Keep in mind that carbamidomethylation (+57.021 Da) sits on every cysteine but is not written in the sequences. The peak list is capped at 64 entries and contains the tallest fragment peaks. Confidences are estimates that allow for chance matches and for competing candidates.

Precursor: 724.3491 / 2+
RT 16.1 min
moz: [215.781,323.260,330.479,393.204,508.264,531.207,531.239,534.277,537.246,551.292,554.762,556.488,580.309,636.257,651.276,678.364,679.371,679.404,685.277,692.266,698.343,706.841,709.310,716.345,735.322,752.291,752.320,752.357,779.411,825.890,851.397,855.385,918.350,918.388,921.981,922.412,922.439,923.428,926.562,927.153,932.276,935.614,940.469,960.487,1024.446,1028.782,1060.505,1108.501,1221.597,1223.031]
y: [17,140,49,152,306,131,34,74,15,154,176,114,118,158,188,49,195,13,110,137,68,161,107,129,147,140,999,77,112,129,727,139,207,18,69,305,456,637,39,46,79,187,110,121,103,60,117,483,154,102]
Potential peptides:
#1 EPLWAVTDETMR [0.99]
Chemical formula: C63H98N16O21S
Theoretical neutral mass: 1446.6813 Da
Error: +1.6 ppm
Explained intensity: 43%
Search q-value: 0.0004
Order not fixed by the main ion series: E1-P2, D8-R12
Annotation:
y5: 651.276
y6: 752.320
y7: 851.397
y8: 922.439
y9: 1108.501
y9++: 554.762
y10: 1221.597
b4-H2O: 508.264
b6-H2O: 678.364
b7-H2O: 779.411

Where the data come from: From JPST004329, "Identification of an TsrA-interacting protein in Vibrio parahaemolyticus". The study asks how the small protein TsrA represses the type III secretion system 2 regulator VtrB in Vibrio parahaemolyticus. His-tagged TsrA on Ni-NTA beads was incubated with bacterial lysate, and a co-purifying band of about 17 kDa was cut from an SDS-PAGE gel and identified by LC-MS/MS. The enzyme used for digestion was trypsin.